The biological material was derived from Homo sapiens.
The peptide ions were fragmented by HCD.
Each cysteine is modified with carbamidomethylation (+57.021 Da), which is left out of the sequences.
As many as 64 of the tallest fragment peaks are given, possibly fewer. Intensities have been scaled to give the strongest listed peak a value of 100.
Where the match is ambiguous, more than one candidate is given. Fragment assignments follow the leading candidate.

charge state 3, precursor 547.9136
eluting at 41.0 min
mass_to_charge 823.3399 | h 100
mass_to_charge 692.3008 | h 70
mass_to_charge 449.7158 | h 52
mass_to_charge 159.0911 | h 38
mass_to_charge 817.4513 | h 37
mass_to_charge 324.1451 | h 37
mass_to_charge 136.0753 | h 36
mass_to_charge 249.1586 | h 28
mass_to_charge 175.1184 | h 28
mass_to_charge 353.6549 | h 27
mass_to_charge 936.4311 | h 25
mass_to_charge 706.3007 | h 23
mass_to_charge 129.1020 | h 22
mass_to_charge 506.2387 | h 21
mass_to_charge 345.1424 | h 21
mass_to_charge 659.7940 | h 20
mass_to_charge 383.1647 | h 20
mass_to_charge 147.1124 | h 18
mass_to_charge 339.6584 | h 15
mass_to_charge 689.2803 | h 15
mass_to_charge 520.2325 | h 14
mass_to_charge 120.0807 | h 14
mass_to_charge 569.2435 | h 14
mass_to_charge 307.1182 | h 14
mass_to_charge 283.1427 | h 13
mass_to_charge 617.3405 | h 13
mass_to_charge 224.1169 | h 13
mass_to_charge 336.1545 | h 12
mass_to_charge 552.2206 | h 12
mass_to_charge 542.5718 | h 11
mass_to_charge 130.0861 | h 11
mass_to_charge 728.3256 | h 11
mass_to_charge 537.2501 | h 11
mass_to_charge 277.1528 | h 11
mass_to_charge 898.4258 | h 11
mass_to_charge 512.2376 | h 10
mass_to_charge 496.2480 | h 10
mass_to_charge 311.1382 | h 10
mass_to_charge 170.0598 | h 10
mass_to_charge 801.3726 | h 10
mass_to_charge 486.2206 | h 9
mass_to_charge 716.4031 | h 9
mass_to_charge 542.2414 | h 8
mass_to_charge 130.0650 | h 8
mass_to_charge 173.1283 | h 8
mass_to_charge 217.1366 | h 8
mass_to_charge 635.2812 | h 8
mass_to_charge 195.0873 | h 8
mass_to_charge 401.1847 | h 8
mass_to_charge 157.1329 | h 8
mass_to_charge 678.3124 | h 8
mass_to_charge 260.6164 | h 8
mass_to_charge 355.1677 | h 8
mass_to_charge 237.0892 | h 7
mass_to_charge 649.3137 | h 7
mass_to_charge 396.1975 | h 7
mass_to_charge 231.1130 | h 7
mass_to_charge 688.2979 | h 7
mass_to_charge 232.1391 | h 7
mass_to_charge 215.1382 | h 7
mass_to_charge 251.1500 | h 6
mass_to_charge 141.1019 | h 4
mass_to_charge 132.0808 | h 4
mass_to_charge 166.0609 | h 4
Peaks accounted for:
  159.0911 imm. W
  175.1184 y1+
  251.1500 HI internal
  324.1451 b2+
  353.6549 b6++
  383.1647 HSSA internal
  506.2387 y4+
  537.2501 y9++
  542.2414 precursor-NH3+++
  542.5718 precursor-NH3+++ iso1
  569.2435 b5+
  635.2812 y5+
  659.7940 y12++
  678.3124 a6+
  688.2979 b6-H2O+
  692.3008 y6+
  706.3007 b6+
  728.3256 y13++
  801.3726 b7-H2O+
  823.3399 y7+
  936.4311 y8+
Suggested sequence: WHSSAHIMGEAMER
ID confidence: very high
Next best: none
Elemental formula: C69H104N22O21S2
Calculated monoisotopic mass: 1640.7188 Da
Mass error: +0.1 ppm
Bonds covered: 9 of 13
Source protein: Threonine--tRNA ligase 1, cytoplasmic (TARS1, P26639)
Taxon: Homo sapiens
Neutral mass: 1640.719 Da